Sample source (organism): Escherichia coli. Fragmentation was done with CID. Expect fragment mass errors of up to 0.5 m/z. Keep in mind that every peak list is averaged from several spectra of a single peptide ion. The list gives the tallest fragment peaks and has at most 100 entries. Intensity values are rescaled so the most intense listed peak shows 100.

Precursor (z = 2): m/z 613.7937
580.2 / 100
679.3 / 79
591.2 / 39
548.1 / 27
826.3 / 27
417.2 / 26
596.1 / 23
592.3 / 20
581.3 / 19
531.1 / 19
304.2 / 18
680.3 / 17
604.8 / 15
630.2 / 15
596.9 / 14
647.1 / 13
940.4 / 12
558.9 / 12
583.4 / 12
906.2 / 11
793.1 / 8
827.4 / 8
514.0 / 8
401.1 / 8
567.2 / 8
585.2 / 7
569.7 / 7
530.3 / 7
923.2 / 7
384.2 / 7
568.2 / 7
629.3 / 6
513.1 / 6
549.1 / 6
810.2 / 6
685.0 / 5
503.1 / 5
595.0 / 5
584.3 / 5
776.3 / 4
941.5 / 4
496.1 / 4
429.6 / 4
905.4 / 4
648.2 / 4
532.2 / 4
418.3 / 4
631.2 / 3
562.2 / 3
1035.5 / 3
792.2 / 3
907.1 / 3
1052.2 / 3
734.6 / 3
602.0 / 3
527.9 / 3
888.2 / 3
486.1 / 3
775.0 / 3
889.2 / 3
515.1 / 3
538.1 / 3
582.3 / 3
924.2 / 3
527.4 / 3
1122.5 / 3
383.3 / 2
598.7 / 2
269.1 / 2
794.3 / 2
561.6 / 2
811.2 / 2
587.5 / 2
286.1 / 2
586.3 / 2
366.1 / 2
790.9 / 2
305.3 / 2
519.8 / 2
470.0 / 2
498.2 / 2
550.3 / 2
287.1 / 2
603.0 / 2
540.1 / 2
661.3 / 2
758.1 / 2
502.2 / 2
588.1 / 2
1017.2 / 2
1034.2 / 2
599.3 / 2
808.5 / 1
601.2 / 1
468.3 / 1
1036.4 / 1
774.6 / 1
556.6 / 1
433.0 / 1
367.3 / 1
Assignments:
269.1  b3-H2O
286.1  y2-H2O
304.2  y2
401.1  b4
417.2  y3
418.3  y3+i
531.1  b5-NH3
532.2  b5-NH3+i
548.1  b5
549.1  b5+i
562.2  y4-H2O
580.2  y4
581.3  y4+i
604.8  p-H2O^2
630.2  b6-NH3
631.2  b6-NH3+i
647.1  b6
648.2  b6+i
679.3  y5
680.3  y5+i
792.2  b7-H2O
810.2  b7
811.2  b7+i
826.3  y6
827.4  y6+i
905.4  b8-H2O
940.4  y7
941.5  y7+i
Proposed sequence: DGNNFVYIER (very high, 99%)
Formula: C54H79N15O18; Calculated monoisotopic mass: 1225.5728 Da